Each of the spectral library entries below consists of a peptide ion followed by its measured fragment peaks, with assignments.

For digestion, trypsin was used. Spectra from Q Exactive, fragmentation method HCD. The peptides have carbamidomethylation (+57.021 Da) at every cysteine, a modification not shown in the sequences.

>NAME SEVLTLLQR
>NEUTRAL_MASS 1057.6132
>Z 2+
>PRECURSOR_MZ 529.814
#,Mass,I,Annotation
1,101.833,31,
2,110.071,171,
3,120.048,30,
4,120.080,204,
5,126.055,141,
6,129.065,29,
7,129.102,208,
8,130.086,181,
9,130.095,39,
10,136.075,115,
11,143.117,52,
12,144.065,217,
13,147.112,257,
14,153.065,38,
15,153.121,25,
16,154.049,143,
17,158.092,31,y1-NH3
18,167.080,31,
19,169.097,52,
20,169.133,49,
21,171.076,141,
22,173.128,118,
23,175.118,189,y1
24,183.148,61,
25,185.164,126,internal VL-CO
26,187.143,86,internal LT-CO
27,189.086,661,a2
28,192.714,26,
29,197.128,51,internal LT-H2O
30,199.071,44,b2-H2O
31,201.123,48,internal EV-CO
32,213.159,59,internal VL
33,215.138,55,internal LT
34,217.081,999,b2
35,229.116,41,internal EV
36,260.194,34,
37,267.116,36,
38,282.107,48,
39,286.143,79,
40,303.176,86,y2
41,310.211,38,
42,316.149,183,b3
43,317.218,159,
44,388.722,63,
45,399.231,63,y3-NH3
46,416.260,145,y3
47,432.245,82,
48,488.252,56,
49,488.332,33,
50,545.326,75,
51,553.804,34,
52,610.834,41,
53,630.390,454,y5
54,647.818,33,
55,692.392,87,
56,693.398,112,
57,743.473,457,y6
58,776.434,51,
59,841.419,41,
60,842.542,252,y7
Estimated confidence: 99%